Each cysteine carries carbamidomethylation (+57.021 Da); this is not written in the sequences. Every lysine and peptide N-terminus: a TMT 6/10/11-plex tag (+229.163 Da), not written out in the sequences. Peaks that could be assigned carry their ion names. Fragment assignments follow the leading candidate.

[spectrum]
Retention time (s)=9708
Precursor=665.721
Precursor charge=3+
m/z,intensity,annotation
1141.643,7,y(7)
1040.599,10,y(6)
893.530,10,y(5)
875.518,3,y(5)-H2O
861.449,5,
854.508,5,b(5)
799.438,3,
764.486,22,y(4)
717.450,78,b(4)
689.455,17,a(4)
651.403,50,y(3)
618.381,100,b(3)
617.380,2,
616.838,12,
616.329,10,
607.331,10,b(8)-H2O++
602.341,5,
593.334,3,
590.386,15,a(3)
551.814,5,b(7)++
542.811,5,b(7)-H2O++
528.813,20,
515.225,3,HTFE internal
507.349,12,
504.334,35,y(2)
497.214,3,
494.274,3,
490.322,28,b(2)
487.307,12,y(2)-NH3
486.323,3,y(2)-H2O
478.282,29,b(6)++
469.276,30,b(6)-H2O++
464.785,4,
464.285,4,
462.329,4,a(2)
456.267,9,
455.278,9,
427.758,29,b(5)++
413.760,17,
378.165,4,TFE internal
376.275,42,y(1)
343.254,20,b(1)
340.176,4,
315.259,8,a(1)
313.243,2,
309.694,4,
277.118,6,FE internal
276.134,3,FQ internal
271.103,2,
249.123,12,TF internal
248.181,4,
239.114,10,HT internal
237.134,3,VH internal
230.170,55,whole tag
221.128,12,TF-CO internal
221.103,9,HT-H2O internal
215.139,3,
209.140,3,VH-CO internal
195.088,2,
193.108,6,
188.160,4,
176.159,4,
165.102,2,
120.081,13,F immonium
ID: LFQVHTFEIFQK - 99%
Share of listed intensity explained: 82%
Backbone bonds with an ion: 11 of 11
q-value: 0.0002
Protein match: Transmembrane and coiled-coil domain-containing protein 3 (TMCO3, Q6UWJ1)
Position in protein: 90-101
Observed mass: 1994.141 Da
Stretches of unproven order: none

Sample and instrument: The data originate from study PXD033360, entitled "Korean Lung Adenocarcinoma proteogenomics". Sample organism: Homo sapiens. Experimental condition: material: lung tissue; clinical group: never-smoker lung adenocarcinoma without EGFR or ALK alteration; extract: tryptic peptides, high-pH reversed-phase fraction, global proteome; fraction: 3. Proteins were digested with trypsin. Mass spectrometer Q Exactive, fragmentation HCD.